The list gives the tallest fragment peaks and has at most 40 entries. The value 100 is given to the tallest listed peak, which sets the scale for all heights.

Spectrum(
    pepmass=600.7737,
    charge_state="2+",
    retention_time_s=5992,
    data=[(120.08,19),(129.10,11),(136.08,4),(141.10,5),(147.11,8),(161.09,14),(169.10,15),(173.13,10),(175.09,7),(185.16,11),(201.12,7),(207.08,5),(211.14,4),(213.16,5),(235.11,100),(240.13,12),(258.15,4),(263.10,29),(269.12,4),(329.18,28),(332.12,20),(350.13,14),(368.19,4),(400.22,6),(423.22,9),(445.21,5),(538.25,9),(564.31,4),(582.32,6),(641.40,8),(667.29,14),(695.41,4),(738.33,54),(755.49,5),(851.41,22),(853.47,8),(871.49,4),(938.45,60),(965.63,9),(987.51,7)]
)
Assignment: DFSLAEDFEK - 99%
Modified residues: none
Calculated monoisotopic mass: 1199.5346 Da
Intensity explained: 69%
Cleavages seen: 7 of 9
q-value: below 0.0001
From protein: Transcriptional repressor NrdR (nrdR, B5ZXT9)
Neutral mass: 1199.533 Da
Fragment ions:
  147.11 y_1 +K
  423.22 y_3 +FE
  538.25 y_4 +D
  667.29 y_5 +E
  738.33 y_6 +A
  851.41 y_7 +L
  938.45 y_8 +S
  263.10 b_2 +DF
  350.13 b_3 +S
  129.10 y_1-H2O
  258.15 y_2-H2O
  332.12 b_3-H2O
  445.21 b_4-H2O
  235.11 a_2
  173.13 internal SL-CO
  201.12 internal SL
  120.08 immonium F

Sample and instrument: Digestion of the proteins employed trypsin. MS2 spectra: HCD, acquired on Orbitrap Exploris 480.